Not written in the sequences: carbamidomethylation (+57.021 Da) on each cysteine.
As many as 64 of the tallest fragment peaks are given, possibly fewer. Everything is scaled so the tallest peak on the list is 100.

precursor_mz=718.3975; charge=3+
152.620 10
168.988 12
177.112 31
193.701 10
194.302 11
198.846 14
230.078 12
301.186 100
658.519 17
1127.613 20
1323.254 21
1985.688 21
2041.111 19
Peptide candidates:
1. DNQVLFQFLHLGVDLIPGK 0.60
Fragment assignments: 230.078: b2; 301.186: y3

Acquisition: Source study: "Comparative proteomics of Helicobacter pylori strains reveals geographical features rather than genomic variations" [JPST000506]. Conditions of this sample: organism: Helicobacter pylori. The proteins underwent trypsin digestion.